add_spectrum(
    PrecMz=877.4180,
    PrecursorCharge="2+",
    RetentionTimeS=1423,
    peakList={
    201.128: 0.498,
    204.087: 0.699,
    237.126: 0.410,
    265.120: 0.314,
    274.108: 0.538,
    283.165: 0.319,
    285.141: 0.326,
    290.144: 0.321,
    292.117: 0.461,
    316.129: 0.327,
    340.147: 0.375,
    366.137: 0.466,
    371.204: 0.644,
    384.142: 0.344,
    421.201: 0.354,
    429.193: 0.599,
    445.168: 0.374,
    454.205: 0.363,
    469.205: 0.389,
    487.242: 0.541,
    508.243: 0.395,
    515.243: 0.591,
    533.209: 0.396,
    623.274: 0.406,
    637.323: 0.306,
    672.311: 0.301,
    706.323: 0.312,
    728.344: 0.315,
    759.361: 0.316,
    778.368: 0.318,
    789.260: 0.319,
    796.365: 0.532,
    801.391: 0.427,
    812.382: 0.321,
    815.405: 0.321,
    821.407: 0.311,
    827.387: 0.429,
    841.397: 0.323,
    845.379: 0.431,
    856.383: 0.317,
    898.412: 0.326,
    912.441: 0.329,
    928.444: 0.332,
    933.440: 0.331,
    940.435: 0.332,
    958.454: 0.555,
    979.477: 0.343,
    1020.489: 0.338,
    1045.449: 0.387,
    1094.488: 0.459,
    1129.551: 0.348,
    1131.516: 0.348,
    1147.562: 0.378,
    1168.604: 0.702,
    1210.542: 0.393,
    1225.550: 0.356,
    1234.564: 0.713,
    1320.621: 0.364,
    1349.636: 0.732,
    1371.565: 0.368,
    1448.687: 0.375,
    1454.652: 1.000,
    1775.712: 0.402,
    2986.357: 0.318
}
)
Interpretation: ISVGYVDSHPITTYDS - 90%
Chemical formula: C78H116N18O28
Precursor error: +0.5 ppm
Explained intensity: 14%
Cleavages seen: 5 of 15
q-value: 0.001
Protein's organism: Homo sapiens
Precursor neutral mass: 1752.821 Da
Interpreted peaks: y3 = 384.142; y7-H2O = 778.368; b8 = 821.407; y8 = 933.440; b11 = 1168.604; y11 = 1234.564; y13 = 1454.652

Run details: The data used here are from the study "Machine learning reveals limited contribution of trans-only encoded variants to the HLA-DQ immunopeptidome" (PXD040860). The sample material stems from Homo sapiens. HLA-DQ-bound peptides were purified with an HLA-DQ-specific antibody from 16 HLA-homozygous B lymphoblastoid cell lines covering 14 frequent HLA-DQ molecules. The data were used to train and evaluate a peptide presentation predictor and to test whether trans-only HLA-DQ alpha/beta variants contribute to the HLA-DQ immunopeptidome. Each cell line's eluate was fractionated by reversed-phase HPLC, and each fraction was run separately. Conditions of this sample: run type: fraction series; strain: IHW09043; material: HLA-homozygous B lymphoblastoid cells; medium: RPMI with 15% fetal bovine serum and sodium pyruvate; extract: HLA-DQ-bound peptides (SPVL3 antibody affinity eluate); fraction: RP-HPLC fraction 20. Undigested sample; no protease applied. The instrument was TripleTOF 5600.